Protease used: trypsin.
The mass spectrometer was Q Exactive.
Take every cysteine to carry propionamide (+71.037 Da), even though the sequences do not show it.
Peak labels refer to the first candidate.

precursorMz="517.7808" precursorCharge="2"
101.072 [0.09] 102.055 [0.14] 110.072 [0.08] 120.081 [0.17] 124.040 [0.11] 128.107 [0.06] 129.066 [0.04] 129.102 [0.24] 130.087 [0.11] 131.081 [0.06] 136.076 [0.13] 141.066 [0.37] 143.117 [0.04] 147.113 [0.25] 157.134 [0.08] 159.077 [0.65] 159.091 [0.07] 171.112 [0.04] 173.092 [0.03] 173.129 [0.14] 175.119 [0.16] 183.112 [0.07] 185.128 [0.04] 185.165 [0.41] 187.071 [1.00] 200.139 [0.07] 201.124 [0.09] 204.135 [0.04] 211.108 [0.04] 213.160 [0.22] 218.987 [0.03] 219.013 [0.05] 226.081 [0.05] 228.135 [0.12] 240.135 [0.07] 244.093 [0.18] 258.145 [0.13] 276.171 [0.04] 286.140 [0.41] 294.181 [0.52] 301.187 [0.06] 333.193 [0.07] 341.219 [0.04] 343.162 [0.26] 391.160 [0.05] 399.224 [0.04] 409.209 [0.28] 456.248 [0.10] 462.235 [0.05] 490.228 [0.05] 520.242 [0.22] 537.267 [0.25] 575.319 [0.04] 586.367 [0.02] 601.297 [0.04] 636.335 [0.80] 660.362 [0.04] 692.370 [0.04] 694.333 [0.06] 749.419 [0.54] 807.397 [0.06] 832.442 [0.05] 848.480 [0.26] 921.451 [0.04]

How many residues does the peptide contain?
9 residues.

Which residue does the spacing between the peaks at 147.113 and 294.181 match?
The gap is 147.068, which matches phenylalanine (F), residue mass 147.068.

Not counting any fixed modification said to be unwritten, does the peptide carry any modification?
None to report.

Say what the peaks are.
{"147.113": "y1 +K", "294.181": "y2 +F", "409.209": "y3 +D", "537.267": "y4 +Q", "636.335": "y5 +V", "749.419": "y6 +I", "848.480": "y7 +V", "187.071": "b2 +GE", "286.140": "b3 +V", "399.224": "b4 +I", "129.102": "y1-H2O", "130.087": "y1-NH3", "276.171": "y2-H2O", "520.242": "y4-NH3", "159.077": "a2", "258.145": "a3", "185.165": "VI-CO internal", "200.139": "VQ-CO internal", "213.160": "VI internal", "228.135": "VQ internal", "244.093": "QD internal", "341.219": "IVQ internal", "343.162": "VQD internal", "391.160": "QDF internal", "456.248": "IVQD internal", "490.228": "VQDF internal", "101.072": "imm(Q)", "102.055": "imm(E)", "120.081": "imm(F)"}

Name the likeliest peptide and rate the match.
- GEVIVQDFK, 99%

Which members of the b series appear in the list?
b2, b3 and b4.

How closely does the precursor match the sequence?
Theory gives m/z 517.7795; the error is then +2.5 ppm.